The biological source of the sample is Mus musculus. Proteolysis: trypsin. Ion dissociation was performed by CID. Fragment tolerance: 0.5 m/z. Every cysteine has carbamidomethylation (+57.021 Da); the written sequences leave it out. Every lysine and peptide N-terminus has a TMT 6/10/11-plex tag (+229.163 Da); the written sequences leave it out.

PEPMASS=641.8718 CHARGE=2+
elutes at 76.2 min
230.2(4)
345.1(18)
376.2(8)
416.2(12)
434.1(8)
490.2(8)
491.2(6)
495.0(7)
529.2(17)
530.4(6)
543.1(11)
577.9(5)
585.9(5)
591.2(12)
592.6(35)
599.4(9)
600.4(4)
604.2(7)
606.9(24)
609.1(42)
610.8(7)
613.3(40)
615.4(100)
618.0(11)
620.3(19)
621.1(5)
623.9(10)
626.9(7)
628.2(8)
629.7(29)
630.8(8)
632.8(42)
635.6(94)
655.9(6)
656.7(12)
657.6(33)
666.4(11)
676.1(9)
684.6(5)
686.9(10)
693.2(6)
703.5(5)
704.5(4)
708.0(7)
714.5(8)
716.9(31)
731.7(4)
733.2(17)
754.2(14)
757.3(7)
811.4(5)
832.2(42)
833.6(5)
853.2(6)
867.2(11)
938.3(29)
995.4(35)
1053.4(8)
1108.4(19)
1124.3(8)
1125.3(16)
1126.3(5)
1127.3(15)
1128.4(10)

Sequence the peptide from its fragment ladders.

The precursor ion (m/z 641.8718, charge 2+) has a neutral mass of 1281.729 Da.

y ladder from the C-terminus, baseline water + proton = 19.018:
y 754.2: +735.2 = a gap (residues unknown)
y 867.2: +113.0 = L/I
y 938.3: +71.1 = A
Last y ion to MH+: 344.4 = D with the terminal +229.16

Starting from a proton (1.007), the b series reads from the N-terminus:
b1 345.1: +344.1 = D with the terminal +229.16
b2 416.2: +71.1 = A
b3 529.2: +113.0 = L/I
b4 676.1: +146.9 = F
b5 733.2: +57.1 = G
b6 832.2: +99.0 = V
b7 995.4: +163.2 = Y
b8 1108.4: +113.0 = L/I
From the last b ion to the whole peptide (MH+, less water): 156.3 = R

DALFGVYIR, calculated mass 1281.728 Da, is the peptide that was matched. Caveat: nothing in these steps tells L from I.

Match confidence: almost certain, 99%
Ions assigned: 345.1 -> b(1), 416.2 -> b(2), 529.2 -> b(3), 530.4 -> b(3) iso1, 632.8 -> precursor-H2O^2, 676.1 -> b(4), 733.2 -> b(5), 754.2 -> y(6), 832.2 -> b(6), 867.2 -> y(7), 938.3 -> y(8), 995.4 -> b(7), 1108.4 -> b(8)